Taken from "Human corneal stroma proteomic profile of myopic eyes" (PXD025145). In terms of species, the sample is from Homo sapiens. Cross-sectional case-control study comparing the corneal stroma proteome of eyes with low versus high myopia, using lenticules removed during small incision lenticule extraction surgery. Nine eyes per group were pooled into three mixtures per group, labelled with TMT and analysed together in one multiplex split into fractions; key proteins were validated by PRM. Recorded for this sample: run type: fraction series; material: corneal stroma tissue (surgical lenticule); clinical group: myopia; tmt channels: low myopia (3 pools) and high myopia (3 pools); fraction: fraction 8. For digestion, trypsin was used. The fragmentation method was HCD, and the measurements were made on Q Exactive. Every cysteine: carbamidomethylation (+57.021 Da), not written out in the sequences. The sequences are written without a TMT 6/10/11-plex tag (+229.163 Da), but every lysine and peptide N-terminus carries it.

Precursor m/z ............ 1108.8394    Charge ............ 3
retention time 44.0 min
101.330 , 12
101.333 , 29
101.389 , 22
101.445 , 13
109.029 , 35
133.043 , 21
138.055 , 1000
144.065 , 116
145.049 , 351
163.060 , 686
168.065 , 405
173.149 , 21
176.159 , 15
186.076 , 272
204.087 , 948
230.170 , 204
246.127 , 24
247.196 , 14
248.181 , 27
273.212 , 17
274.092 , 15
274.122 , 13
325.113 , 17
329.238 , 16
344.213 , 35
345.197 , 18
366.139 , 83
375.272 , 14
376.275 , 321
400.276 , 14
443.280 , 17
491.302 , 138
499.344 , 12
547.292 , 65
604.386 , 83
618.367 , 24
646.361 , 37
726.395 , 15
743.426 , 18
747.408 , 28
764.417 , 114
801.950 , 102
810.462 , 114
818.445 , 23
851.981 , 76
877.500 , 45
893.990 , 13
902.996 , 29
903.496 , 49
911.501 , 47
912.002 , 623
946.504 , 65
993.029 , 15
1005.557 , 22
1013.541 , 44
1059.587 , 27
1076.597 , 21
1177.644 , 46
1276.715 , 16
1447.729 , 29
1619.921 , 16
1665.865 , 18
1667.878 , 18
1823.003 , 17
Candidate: N(+1702.58)VTAQICIDK at M+2 (fairly confident, 90%)
PTMs: an N-glycan of composition HexNAc2Hex8 on N1
Formula: C128[13C]8H230N18[15N]2O71S
Theoretical neutral mass: 3321.4932 Da
Share of listed intensity explained: 70%
Bond coverage: 9 of 9
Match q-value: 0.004
Order not shown by the fragments: none
Peak labels:
376.275,y1+
491.302,y2+
604.386,y3+
764.417,y4+
877.500,y5+
1005.557,y6+
1076.597,y7+
1177.644,y8+
1276.715,y9+
344.213,b1+
443.280,b2+
743.426,b5+
726.395,b5-NH3+
138.055,HexNAc fragment
144.065,HexNAc fragment
168.065,HexNAc-2H2O
186.076,HexNAc-H2O
204.087,HexNAc
366.139,HexHexNAc
810.462,Y0++
912.002,Y1++
1013.541,Y2++
1619.921,Y0+
1823.003,Y1+
246.127,internal IC-CO
274.122,internal IC
133.043,immonium C(cam)
230.170,cleaved tag